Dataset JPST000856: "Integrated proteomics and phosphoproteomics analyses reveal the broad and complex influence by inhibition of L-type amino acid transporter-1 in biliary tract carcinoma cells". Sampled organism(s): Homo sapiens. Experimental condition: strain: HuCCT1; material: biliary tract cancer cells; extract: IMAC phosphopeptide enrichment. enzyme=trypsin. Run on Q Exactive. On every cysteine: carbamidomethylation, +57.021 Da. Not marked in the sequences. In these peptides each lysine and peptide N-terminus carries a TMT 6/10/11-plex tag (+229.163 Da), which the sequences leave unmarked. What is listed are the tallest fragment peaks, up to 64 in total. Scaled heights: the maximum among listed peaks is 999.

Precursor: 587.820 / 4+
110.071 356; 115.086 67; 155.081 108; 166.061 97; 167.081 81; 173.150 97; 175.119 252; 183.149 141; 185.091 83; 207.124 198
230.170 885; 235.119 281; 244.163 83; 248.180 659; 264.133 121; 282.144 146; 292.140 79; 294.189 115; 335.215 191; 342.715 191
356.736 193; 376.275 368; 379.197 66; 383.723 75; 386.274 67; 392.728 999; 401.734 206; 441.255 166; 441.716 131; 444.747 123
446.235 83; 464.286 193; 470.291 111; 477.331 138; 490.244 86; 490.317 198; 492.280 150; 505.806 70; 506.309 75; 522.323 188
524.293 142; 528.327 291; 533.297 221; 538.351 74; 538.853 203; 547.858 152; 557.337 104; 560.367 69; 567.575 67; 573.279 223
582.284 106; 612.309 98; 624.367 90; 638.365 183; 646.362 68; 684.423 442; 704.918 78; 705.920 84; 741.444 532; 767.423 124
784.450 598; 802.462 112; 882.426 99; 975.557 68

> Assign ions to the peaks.
y1 at 376.275, y2 at 490.317, y3++ at 294.189, y4 at 684.423, y4++ at 342.715, y5 at 741.444, y7 at 975.557, b1 at 386.274, b2++ at 244.163, b5 at 882.426, b5++ at 441.716, b6++ at 490.244, b8++ at 582.284, b2-NH3 at 470.291, b4-H3PO4++ at 335.215, b5-H3PO4 at 784.450, b5-H3PO4++ at 392.728, b6-H3PO4++ at 441.255, b8-H3PO4++ at 533.297, b8-H2O++ at 573.279, b10-H3PO4++ at 638.365, internal GP at 155.081, internal PS-H2O at 167.081, internal PS at 185.091, internal PH-CO at 207.124, internal PH at 235.119, internal PPS-H2O at 264.133, internal PPS at 282.144, internal PHG at 292.140, internal PPSP at 379.197, internal PPSPL at 492.280, imm(H) at 110.071, tag ion at 230.170

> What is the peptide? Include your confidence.
  RTLS[+79.9663]DPPSPLPHGPPNK | very strong, 98%

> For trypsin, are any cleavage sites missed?
After R1; 1 in total.

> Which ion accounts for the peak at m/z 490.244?
At m/z 490.244 the ion is b6++, which denotes the first 6 residues (RTLSDP), charge 2+.

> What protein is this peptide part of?
Arf-GAP with SH3 domain, ANK repeat and PH domain-containing protein 1 (ASAP1, Q9ULH1), residues 836 to 852.